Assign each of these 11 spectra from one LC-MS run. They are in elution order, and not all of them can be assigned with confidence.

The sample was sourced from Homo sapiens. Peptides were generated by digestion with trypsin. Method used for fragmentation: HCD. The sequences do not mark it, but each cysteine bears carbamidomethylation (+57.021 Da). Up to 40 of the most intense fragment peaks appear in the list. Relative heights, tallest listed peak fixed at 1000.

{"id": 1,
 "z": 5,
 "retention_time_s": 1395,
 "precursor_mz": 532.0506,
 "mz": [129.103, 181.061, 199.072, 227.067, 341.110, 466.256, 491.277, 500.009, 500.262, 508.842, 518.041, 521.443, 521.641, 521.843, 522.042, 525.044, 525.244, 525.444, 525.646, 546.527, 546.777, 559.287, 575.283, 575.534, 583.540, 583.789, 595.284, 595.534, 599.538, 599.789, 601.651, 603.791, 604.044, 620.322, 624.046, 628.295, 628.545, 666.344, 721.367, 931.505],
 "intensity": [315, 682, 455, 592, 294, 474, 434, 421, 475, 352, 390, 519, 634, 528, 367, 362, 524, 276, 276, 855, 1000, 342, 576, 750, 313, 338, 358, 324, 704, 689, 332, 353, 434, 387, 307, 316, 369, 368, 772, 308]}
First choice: EDNDGEGHARPQSGM[Oxidation]KPLTEGMRK
Estimated probability: 90%
Calculated monoisotopic mass: 2655.2129 Da
Identified fragments: 129.103 is y1-18; 227.067 is b2-18; 341.110 is b3-18; 466.256 is y8^2; 491.277 is y4; 601.651 is y16^3; 620.322 is y5; 666.344 is y18^3; 721.367 is y6; 931.505 is y8

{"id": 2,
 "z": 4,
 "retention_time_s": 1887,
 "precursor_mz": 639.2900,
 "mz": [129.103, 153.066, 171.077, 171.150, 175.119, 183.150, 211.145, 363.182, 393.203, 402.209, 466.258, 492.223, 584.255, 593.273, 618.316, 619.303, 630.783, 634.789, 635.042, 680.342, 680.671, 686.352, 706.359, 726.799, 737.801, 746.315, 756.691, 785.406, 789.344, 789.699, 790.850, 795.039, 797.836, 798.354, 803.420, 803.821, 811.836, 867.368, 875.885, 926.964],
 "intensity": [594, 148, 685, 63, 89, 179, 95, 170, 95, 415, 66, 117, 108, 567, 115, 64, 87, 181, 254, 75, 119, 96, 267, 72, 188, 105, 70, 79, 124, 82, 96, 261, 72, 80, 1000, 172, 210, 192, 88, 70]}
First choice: [Acetyl]-EDNDGEGHARPQSGMKPLTEGMR
Estimated probability: 99%
Calculated monoisotopic mass: 2553.1336 Da
Identified fragments: 175.119 is y1; 183.150 is PL-28 internal; 211.145 is PL internal; 363.182 is y3; 393.203 is y7-18^2; 402.209 is y7^2; 466.258 is y8^2; 492.223 is y4; 593.273 is y5; 618.316 is y17^3; 634.789 is p-18^4; 635.042 is p-17^4; 680.342 is y19^3; 680.671 is y19^3 iso1; 706.359 is y6; 737.801 is b14-18^2; 756.691 is y21^3; 785.406 is y7-18; 795.039 is y22^3; 803.420 is y7; 803.821 is b15-17^2; 867.368 is b16-18^2; 926.964 is y17^2

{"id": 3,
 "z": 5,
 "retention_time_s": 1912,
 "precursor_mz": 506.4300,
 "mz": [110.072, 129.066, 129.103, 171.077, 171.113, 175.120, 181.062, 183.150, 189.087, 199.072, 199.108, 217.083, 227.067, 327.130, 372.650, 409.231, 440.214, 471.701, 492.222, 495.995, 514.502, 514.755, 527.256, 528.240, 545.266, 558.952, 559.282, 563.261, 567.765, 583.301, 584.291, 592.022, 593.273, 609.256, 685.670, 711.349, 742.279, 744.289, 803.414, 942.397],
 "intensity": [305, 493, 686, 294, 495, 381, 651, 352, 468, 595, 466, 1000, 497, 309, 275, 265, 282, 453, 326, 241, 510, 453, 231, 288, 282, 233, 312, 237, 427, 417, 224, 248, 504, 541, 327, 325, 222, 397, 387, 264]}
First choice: EDNDGEGHARPQSGM[Oxidation]KPLTEGMR
Estimated probability: 90%
Calculated monoisotopic mass: 2527.1180 Da
Identified fragments: 110.072 is immonium H; 175.120 is y1; 217.083 is a2; 227.067 is b2-18; 492.222 is y4; 558.952 is y15^3; 559.282 is y10-18^2; 593.273 is y5; 685.670 is y19^3; 803.414 is y7

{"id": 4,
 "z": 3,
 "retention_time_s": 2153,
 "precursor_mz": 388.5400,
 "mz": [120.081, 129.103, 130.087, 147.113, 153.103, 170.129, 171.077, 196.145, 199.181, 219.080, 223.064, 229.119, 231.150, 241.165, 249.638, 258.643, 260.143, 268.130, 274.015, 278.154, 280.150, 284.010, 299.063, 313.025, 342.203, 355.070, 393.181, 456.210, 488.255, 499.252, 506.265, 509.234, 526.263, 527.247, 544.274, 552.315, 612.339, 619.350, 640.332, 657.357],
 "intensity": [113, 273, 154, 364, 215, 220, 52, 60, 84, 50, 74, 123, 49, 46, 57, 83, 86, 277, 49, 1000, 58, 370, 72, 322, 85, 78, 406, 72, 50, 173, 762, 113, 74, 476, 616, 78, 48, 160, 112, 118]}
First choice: [Acetyl]-KDTSAILDMK
Estimated probability: 99%
Calculated monoisotopic mass: 1162.5904 Da
Identified fragments: 129.103 is y1-18; 130.087 is y1-17; 147.113 is y1; 229.119 is LD internal; 260.143 is y2-18; 268.130 is b2-18; 278.154 is y2; 342.203 is ILD internal; 393.181 is y3; 456.210 is b4-18; 488.255 is y4-18; 506.265 is y4; 527.247 is b5-18; 619.350 is y5; 640.332 is b6-18

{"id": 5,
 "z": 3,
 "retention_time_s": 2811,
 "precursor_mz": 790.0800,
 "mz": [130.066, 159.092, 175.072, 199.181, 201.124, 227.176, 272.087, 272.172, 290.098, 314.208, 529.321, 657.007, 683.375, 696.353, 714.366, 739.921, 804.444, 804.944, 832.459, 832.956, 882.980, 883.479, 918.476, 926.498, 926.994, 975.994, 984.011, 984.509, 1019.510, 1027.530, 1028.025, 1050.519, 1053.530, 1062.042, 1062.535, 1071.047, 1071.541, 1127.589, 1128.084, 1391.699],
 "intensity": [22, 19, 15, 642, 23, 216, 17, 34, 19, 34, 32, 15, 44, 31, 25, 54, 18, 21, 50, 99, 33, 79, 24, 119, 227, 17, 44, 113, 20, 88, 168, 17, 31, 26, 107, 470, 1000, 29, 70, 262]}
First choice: IISSDSTGQ[Deamidated]LHLLMVNETRPR
Estimated probability: 98%
Calculated monoisotopic mass: 2367.2216 Da
Identified fragments: 175.072 is SS internal; 199.181 is a2; 201.124 is IS internal; 227.176 is b2; 272.087 is SSD-18 internal; 272.172 is y2; 290.098 is SSD internal; 314.208 is b3; 529.321 is y4; 683.375 is y11^2; 739.921 is y12^2; 804.444 is y13^2; 804.944 is y13^2 iso1; 832.956 is y14^2; 883.479 is y15^2; 918.476 is y16-17^2; 926.994 is y16^2; 975.994 is y17-17^2; 984.509 is y17^2; 1019.510 is y18-17^2; 1028.025 is y18^2; 1062.535 is y19-18^2; 1071.541 is y19^2; 1128.084 is y20^2

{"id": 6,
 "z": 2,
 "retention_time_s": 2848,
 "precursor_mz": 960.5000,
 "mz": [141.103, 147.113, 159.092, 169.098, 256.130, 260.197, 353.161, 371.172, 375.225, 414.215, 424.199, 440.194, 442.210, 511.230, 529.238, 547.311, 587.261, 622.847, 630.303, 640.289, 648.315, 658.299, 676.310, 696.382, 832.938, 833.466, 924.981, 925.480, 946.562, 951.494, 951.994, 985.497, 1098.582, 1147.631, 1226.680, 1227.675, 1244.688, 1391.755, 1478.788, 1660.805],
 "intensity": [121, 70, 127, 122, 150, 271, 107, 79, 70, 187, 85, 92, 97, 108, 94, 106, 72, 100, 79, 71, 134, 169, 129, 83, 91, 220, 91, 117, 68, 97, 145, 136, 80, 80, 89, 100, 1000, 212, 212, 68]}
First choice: APSWSFPSNLGTKTADLK
Estimated probability: 99%
Calculated monoisotopic mass: 1918.9789 Da
Identified fragments: 141.103 is a2; 147.113 is y1; 159.092 is immonium W; 169.098 is b2; 256.130 is b3; 260.197 is y2; 353.161 is PSW-18 internal; 371.172 is PSW internal; 375.225 is y3; 414.215 is a4; 424.199 is b4-18; 442.210 is b4; 511.230 is b5-18; 529.238 is b5; 547.311 is y5; 622.847 is y12^2; 648.315 is a6; 658.299 is b6-18; 676.310 is b6; 696.382 is y13^2; 832.938 is y15^2; 924.981 is y17^2; 925.480 is y17^2 iso1; 946.562 is y9; 951.494 is p-18^2; 951.994 is p-17^2; 1147.631 is y11; 1226.680 is y12-18; 1227.675 is y12-18 iso1; 1244.688 is y12; 1391.755 is y13; 1478.788 is y14; 1660.805 is b16

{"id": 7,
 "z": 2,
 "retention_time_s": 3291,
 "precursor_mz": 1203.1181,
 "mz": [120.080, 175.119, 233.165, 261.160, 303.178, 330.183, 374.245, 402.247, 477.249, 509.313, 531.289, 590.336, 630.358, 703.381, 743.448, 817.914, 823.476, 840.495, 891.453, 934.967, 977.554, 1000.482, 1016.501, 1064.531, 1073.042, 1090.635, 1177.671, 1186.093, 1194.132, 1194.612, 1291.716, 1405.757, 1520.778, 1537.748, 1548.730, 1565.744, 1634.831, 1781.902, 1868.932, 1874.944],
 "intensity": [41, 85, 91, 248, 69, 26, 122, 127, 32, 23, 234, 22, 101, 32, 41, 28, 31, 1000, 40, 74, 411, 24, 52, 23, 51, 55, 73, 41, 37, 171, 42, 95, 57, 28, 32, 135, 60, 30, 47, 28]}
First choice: LFLYSFNDNNSIHPLVEVQR
Estimated probability: 99%
Calculated monoisotopic mass: 2404.2175 Da
Identified fragments: 120.080 is immonium F; 175.119 is y1; 233.165 is a2; 261.160 is b2; 303.178 is y2; 374.245 is b3; 402.247 is y3; 531.289 is y4; 630.358 is y5; 703.381 is y12^2; 743.448 is y6; 817.914 is y14^2; 823.476 is y7-17; 840.495 is y7; 891.453 is y15^2; 934.967 is y16^2; 977.554 is y8; 1000.482 is b8; 1016.501 is y17^2; 1064.531 is y18-17^2; 1073.042 is y18^2; 1090.635 is y9; 1177.671 is y10; 1194.612 is p-17^2; 1291.716 is y11; 1405.757 is y12; 1520.778 is y13; 1537.748 is a13; 1565.744 is b13; 1634.831 is y14; 1781.902 is y15; 1868.932 is y16; 1874.944 is b16

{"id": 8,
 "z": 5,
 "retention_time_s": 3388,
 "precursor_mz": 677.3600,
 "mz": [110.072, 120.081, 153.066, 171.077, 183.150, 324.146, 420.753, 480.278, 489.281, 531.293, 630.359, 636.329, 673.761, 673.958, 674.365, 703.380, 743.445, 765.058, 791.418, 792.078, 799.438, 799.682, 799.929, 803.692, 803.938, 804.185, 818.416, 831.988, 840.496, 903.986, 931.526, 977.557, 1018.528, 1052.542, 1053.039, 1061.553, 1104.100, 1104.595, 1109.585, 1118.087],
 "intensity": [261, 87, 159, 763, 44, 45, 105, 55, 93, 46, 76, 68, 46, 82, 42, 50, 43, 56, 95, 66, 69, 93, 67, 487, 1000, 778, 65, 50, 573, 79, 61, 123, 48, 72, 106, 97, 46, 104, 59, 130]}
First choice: [Acetyl]-EPQVRLGRLFLYSFNDNNSIHPLVEVQR
Estimated probability: 90%
Calculated monoisotopic mass: 3381.7582 Da
Identified fragments: 110.072 is immonium H; 120.081 is immonium F; 420.753 is y7^2; 480.278 is y8-18^2; 489.281 is y8^2; 531.293 is y4; 630.359 is y5; 673.761 is p-18^5; 673.958 is p-17^5; 703.380 is y12^2; 743.445 is y6; 765.058 is b19^3; 840.496 is y7; 977.557 is y8

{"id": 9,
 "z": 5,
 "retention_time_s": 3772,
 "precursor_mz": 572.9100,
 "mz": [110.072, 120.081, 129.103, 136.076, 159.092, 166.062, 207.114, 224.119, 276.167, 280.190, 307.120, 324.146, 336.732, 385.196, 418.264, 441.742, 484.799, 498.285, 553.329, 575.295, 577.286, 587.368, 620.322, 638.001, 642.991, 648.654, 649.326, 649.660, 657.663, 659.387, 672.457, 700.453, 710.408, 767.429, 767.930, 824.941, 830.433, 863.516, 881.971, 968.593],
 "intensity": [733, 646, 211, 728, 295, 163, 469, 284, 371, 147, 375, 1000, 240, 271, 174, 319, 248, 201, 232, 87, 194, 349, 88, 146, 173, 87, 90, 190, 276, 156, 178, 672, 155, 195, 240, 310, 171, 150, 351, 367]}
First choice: LGRLFLYSFN[Deamidated]DNNSIHPLVEVQRK
Estimated probability: 45%
Runners-up: LGRLFLYSFNDNNSIHPLVEVQRK with an M+1 precursor [40%]
The extra dalton could be deamidation or an isotope peak.
Identified fragments, assuming the first: 110.072 is immonium H; 120.081 is immonium F; 129.103 is y1-18; 136.076 is immonium Y; 484.799 is y8^2; 553.329 is y9^2; 587.368 is b5; 659.387 is y5; 672.457 is a6; 700.453 is b6; 710.408 is y12^2; 767.429 is y13^2; 767.930 is y13^2 iso1; 824.941 is y14^2; 863.516 is b7; 968.593 is y8

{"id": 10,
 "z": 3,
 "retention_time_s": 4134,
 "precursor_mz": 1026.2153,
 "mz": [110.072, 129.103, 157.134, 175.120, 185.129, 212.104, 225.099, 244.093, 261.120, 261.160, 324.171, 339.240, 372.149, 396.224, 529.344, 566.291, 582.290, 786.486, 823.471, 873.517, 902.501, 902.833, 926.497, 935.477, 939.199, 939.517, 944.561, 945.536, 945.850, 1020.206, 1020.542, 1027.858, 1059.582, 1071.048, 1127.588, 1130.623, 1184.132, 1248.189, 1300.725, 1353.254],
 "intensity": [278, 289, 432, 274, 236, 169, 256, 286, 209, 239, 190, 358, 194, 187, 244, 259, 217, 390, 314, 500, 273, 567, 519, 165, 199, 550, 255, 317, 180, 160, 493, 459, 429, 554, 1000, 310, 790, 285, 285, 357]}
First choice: AGDQPLKIISSDSTGQLHLLMVNETRPR
Estimated probability: 90%
Calculated monoisotopic mass: 3075.6135 Da
Identified fragments: 110.072 is immonium H; 175.120 is y1; 244.093 is b3; 339.240 is PLK internal; 372.149 is b4; 582.290 is b6; 823.471 is b8; 926.497 is y16^2; 1020.206 is p-18^3; 1020.542 is p-17^3; 1071.048 is y19^2; 1127.588 is y20^2; 1184.132 is y21^2; 1248.189 is y22^2; 1353.254 is y24^2

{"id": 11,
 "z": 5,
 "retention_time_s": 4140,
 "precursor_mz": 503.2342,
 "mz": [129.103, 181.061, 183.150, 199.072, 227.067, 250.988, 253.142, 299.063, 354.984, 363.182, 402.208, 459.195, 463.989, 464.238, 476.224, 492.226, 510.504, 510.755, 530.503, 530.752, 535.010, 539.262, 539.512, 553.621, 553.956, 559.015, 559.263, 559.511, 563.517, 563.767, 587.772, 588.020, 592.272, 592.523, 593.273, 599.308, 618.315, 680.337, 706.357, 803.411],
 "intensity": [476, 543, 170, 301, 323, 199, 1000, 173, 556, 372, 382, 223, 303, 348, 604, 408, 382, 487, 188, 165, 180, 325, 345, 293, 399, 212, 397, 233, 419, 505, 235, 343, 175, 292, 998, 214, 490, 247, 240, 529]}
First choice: EDNDGEGHARPQSGMKPLTEGMR
Estimated probability: 90%
Calculated monoisotopic mass: 2511.1231 Da
Identified fragments: 227.067 is b2-18; 363.182 is y3; 402.208 is y7^2; 492.226 is y4; 553.621 is y15^3; 553.956 is y15^3 iso1; 593.273 is y5; 599.308 is y16^3; 618.315 is y17^3; 680.337 is y19^3; 706.357 is y6; 803.411 is y7